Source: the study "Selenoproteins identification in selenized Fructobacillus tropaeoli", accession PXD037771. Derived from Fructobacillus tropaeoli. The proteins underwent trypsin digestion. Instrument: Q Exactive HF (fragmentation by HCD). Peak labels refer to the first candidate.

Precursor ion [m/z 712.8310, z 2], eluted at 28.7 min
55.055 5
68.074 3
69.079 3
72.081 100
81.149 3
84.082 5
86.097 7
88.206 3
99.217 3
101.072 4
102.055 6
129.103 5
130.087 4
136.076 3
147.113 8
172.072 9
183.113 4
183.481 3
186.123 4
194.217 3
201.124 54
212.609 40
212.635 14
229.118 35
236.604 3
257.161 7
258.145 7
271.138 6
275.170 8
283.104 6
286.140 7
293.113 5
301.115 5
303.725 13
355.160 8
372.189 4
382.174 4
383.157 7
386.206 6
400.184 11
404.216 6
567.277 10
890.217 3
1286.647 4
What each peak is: 147.11 -> y1 +K; 275.17 -> y2 +Q; 404.22 -> y3 +E; 567.28 -> y4 +Y; 229.12 -> b2 +VE; 286.14 -> b3 +G; 400.18 -> b4 +N; 129.10 -> y1-H2O; 130.09 -> y1-NH3; 257.16 -> y2-H2O; 386.21 -> y3-H2O; 382.17 -> b4-H2O; 383.16 -> b4-NH3; 201.12 -> a2; 258.15 -> a3; 372.19 -> a4; 172.07 -> int. GN; 271.14 -> int. GNV; 283.10 -> int. EGN-H2O; 293.11 -> int. EY; 301.12 -> int. EGN; 72.08 -> immonium V; 84.08 -> immonium K-NH3; 101.07 -> immonium Q; 102.06 -> immonium E; 136.08 -> immonium Y
Matches:
  VEGNVETEYEQK (99%)
Mods: none
Molecular formula: C60H93N15O25
Theoretical neutral mass: 1423.6467 Da
Mass error: +0.5 ppm
Matched intensity: 72%
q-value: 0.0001
From protein: tRNA (guanine-N(7)-)-methyltransferase (trmB, A0A3F3H1V1)
Organism: Fructobacillus tropaeoli
Neutral mass: 1423.647 Da
Residues whose order the peaks leave open: V1-E2, V5-E8